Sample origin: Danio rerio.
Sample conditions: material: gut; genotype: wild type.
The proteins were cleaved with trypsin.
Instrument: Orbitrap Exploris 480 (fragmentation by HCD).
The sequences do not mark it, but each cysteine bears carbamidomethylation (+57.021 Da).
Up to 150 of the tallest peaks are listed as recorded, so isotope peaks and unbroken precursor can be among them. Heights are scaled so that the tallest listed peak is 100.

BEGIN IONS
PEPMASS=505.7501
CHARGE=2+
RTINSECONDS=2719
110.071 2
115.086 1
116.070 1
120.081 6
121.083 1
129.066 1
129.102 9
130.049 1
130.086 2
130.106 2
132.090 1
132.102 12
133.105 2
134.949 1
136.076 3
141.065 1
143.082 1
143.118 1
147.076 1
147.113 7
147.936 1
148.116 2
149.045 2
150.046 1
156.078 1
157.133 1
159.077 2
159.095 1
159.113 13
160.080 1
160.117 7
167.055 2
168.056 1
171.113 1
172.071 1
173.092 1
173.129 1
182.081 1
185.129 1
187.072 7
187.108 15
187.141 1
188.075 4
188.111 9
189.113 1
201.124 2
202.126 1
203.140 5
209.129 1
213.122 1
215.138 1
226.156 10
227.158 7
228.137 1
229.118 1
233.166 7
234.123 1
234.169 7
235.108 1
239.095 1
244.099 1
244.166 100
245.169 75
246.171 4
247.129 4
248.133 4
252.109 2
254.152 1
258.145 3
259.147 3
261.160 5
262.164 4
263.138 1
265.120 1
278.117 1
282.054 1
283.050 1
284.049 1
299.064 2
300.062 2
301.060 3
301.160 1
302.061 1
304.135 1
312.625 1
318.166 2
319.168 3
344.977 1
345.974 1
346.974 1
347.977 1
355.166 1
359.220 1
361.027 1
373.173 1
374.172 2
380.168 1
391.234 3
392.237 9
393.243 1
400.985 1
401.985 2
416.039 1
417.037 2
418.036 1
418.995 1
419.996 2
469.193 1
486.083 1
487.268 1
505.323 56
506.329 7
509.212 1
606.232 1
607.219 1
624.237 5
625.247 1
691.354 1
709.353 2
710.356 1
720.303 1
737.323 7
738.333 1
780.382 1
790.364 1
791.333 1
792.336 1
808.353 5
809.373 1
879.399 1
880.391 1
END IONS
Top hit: NHQEDLAAL (85%) or another sequence or form (15%)
Modifications: none; Monoisotopic mass: 1009.4829 Da; Precursor error: +2.7 ppm; Matched intensity: 9%; Protein match: Keratin 94 (krt94, Q05AL9); Species: Danio rerio; Observed mass: 1009.486 Da; Stretches of unproven order: N1-H2
Fragment ions: 132.102 y1, 737.323 b6, 808.353 b7, 624.237 b5, 203.140 y2, 133.105 y1 M+1, 252.109 b2, 110.071 immonium H, 738.333 b6 M+1, 879.399 b8, 380.168 b3, 791.333 b7-NH3, 509.212 b4, 606.232 b5-H2O, 792.336 b7-NH3 M+1, 185.129 y2-H2O, 312.625 b5++